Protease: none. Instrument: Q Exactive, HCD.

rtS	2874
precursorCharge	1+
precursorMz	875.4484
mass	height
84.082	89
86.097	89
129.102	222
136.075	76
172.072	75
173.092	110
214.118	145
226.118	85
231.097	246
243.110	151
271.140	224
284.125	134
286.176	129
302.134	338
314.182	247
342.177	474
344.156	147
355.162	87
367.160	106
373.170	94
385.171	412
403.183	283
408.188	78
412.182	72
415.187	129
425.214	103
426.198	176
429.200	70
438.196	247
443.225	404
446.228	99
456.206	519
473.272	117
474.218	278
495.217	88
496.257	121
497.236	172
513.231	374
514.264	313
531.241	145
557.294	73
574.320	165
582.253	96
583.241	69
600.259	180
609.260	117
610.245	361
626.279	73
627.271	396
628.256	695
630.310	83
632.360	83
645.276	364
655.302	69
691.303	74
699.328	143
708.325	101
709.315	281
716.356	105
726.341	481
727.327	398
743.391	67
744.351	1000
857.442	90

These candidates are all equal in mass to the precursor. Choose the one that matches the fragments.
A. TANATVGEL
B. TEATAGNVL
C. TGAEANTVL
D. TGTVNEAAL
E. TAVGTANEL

Candidate B: TEATAGNVL. Ion matches (b and y): 2 for A, 8 for B, 2 for C, 1 for D and 3 for E.

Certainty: 0.99
Identified fragments:
* 473.272 = y5+
* 574.320 = y6+ +T
* 231.097 = b2+ +TE
* 302.134 = b3+ +A
* 403.183 = b4+ +T
* 474.218 = b5+ +A
* 531.241 = b6+ +G
* 744.351 = b8+ +NV
* 557.294 = y6-NH3+
* 385.171 = b4-H2O+
* 456.206 = b5-H2O+
* 513.231 = b6-H2O+
* 627.271 = b7-H2O+
* 628.256 = b7-NH3+
* 726.341 = b8-H2O+
* 727.327 = b8-NH3+
* 716.356 = a8+
* 857.442 = prec-H2O+
* 172.072 = int. GN
* 173.092 = int. AT
* 214.118 = int. NV
* 243.110 = int. AGN
* 271.140 = int. GNV
* 342.177 = int. AGNV
* 344.156 = int. TAGN
* 373.170 = int. EATA
* 86.097 = immonium L/I